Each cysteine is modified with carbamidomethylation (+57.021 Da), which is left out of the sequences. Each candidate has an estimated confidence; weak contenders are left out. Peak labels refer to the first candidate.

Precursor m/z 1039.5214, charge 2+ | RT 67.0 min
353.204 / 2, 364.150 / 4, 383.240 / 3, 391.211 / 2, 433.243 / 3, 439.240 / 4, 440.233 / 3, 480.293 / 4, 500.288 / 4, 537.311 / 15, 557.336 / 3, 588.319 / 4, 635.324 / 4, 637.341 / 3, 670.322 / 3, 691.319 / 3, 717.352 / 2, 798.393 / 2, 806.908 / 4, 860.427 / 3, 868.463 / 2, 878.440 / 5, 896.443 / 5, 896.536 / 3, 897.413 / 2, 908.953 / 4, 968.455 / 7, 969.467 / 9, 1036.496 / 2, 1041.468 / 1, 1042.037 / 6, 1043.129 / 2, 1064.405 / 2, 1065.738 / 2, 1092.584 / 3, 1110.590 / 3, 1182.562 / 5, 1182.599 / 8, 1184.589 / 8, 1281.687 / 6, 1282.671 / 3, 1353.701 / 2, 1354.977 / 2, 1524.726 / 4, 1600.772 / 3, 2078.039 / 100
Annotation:
- y_3, 383.240
- y_4, 480.293
- y_5, 537.311
- y_8, 897.413
- y_9, 968.455
- y_11, 1182.599
- y_12, 1281.687
- b_9, 896.443
- b_11, 1110.590
- b_9-18, 878.440
- b_11-18, 1092.584
- precursor, 2078.039
- internal GPVH, 391.211
Sequence: YVGFSTAAVTLAACEGPVHK
Est. probability: 90%
Modified residues: only the fixed ones

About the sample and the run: Sample origin: Flavobacterium johnsoniae. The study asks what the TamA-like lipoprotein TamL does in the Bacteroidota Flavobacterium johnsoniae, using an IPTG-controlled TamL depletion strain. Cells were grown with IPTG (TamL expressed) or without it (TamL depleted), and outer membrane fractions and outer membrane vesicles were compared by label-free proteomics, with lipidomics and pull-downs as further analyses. Sample conditions: medium: CYE medium. Enzymatic digestion was performed using trypsin. MS used: timsTOF Pro.